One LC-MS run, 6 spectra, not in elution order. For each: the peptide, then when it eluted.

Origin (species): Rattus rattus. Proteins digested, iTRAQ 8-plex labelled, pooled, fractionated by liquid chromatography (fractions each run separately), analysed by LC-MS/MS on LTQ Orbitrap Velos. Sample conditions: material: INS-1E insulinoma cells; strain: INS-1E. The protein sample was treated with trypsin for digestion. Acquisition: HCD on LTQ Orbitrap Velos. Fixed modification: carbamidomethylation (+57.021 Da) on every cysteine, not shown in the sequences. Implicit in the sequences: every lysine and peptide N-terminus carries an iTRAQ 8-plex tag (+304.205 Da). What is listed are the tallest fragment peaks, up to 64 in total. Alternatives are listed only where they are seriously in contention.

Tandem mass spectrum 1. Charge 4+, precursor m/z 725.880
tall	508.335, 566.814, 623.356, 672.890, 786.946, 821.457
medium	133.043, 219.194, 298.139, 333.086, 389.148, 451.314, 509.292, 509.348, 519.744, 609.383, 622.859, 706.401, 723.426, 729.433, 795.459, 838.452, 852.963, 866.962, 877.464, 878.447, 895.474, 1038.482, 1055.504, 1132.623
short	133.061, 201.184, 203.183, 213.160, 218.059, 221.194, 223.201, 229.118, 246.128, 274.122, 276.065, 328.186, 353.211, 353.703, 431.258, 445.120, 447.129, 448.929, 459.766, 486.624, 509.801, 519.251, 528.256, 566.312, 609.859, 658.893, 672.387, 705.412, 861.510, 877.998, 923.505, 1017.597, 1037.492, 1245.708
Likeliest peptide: RISAEGVDIVLDCLCGDNTGK (prob. 99%)
Peak assignments: b8(2+) (566.81), b9(2+) (623.36), b10(2+) (672.89), b12(2+) (786.95), y2 (508.34), y6 (895.47), C(cam) immonium (133.04), y3 (609.38), b11(2+) (729.43), b13(2+) (866.96), y7 (1055.50), y4 (723.43), y1 (451.31), y6-17 (878.45), internal LDC (389.15), b8 (1132.62), internal CGD (333.09), y7-17 (1038.48), y5 (838.45), y7-17(2+) (519.74), y4-17 (706.40), y6-18 (877.46), internal DC (276.07), internal DI (229.12), y7(2+) (528.26), internal VDI (328.19), internal CL (274.12), internal CL-28 (246.13), y7-18(2+) (519.25), y7-18 (1037.49), internal CGDN (447.13), b14(2+) (923.51), y4-18 (705.41), b6(2+) (459.77), b9 (1245.71), b7 (1017.60), b5 (861.51), y4-17(2+) (353.70), b5(2+) (431.26), internal IV (213.16), internal CG (218.06), y4-18(2+) (353.21)
tR = 56.0 min

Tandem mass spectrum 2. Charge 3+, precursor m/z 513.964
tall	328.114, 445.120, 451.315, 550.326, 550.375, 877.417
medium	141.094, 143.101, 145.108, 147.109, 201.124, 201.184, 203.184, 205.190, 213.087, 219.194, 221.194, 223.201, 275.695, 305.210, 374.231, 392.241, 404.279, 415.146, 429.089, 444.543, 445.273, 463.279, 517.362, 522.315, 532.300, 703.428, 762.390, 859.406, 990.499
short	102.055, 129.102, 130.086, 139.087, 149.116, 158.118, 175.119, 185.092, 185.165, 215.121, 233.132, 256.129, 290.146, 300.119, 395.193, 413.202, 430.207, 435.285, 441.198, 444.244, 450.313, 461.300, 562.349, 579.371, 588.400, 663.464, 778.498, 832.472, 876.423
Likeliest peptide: SASPDDIVK (prob. 99%)
Peak assignments: b6 (877.42), y1 (451.32), internal PDD (328.11), b3-18 (532.30), b2 (463.28), b1 (392.24), internal PD (213.09), b5 (762.39), b7 (990.50), a3 (522.32), tag ion (305.21), b6-18 (859.41), y2(2+) (275.70), internal SPDD (415.15), b2-18 (445.27), y3 (663.46), a2 (435.29), internal SPD (300.12), internal SP (185.09), y4 (778.50), internal PDDI (441.20), internal ASP (256.13)
tR = 29.6 min

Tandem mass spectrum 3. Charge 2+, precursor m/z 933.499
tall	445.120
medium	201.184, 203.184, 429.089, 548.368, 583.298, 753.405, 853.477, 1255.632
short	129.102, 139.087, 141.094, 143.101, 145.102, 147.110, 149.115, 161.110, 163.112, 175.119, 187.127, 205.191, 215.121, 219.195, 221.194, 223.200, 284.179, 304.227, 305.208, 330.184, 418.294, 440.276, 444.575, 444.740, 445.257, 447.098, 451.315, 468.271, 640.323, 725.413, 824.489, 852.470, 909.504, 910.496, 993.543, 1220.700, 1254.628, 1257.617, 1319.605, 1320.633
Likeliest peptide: YDGLVGM[Oxidation]FDPK (prob. 99%)
Peak assignments: y2 (548.37), b2 (583.30), b4 (753.41), a4 (725.41), b1 (468.27), b5 (852.47), y1 (451.32), b3 (640.32), b9-64 (1254.63), a1 (440.28), tag ion (305.21)
tR = 50.3 min

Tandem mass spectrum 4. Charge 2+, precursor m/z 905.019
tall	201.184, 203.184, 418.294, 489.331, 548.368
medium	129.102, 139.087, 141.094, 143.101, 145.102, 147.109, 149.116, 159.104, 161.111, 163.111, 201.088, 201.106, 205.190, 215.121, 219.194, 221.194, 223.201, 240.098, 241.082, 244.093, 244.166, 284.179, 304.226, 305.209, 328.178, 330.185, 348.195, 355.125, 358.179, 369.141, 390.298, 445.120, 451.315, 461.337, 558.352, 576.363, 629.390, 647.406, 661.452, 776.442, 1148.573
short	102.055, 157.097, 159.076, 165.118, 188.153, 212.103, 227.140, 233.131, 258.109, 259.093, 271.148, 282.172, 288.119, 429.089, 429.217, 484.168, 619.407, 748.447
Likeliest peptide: LASAEEQDLPK (prob. 90%)
Peak assignments: b1 (418.29), y2 (548.37), b2 (489.33), y1 (451.32), tag ion (305.21), a1 (390.30), b3 (576.36), b5 (776.44), b3-18 (558.35), b4 (647.41), b4-18 (629.39), b8 (1148.57), y3 (661.45), a2 (461.34), a4 (619.41), a5 (748.45), E immonium (102.06), internal SAE (288.12)
tR = 41.1 min

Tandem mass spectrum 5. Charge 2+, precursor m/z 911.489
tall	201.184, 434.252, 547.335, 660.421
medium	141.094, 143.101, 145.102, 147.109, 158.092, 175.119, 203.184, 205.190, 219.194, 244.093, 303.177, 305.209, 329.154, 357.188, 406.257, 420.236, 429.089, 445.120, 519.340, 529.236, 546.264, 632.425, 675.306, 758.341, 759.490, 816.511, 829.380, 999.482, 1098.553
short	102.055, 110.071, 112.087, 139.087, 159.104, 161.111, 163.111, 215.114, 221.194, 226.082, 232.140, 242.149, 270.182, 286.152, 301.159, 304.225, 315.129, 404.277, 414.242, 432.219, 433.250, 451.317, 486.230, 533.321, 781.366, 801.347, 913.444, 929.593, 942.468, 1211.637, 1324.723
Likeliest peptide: ELLVGLAM[Oxidation]ENEAGR (prob. 99%)
Peak assignments: b1 (434.25), b2 (547.34), b3 (660.42), y3 (303.18), y10-64 (999.48), y1 (175.12), y5 (546.26), a2 (519.34), y11-64 (1098.55), b5 (816.51), y1-17 (158.09), a1 (406.26), a3 (632.43), y8-64 (829.38), internal EN (244.09), y6 (675.31), y5-17 (529.24), y7-64 (758.34), b4 (759.49), tag ion (305.21), R-17 immonium (112.09), y12-64 (1211.64), y4 (432.22), y3-17 (286.15), internal EN-18 (226.08), y2 (232.14), internal LVG (270.18), y9-64 (942.47), internal GLA (242.15), internal NEA (315.13), y2-17 (215.11), E immonium (102.06), b6 (929.59), y13-64 (1324.72)
tR = 51.8 min

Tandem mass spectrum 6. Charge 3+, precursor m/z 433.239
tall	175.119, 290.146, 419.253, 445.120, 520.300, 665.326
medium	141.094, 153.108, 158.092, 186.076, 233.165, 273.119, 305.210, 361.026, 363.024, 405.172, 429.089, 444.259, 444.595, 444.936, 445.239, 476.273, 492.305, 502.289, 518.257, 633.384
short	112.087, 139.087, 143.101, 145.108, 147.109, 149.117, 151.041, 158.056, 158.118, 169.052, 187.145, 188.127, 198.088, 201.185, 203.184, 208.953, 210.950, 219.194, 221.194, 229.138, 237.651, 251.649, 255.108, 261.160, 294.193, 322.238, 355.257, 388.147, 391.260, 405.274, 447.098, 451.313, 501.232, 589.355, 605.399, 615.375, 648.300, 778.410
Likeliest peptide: NTLFLDDR (prob. 99%)
Peak assignments: y2 (290.15), y5 (665.33), b1 (419.25), y1 (175.12), b2 (520.30), b2-18 (502.29), y4 (518.26), y3 (405.17), internal LF-28 (233.17), a2 (492.31), b3 (633.38), y2-17 (273.12), tag ion (305.21), y1-17 (158.09), y3-17 (388.15), internal LF (261.16), y6 (778.41), b3-18 (615.38), y4-17 (501.23), y5-17 (648.30), R-17 immonium (112.09), a1 (391.26)
tR = 42.6 min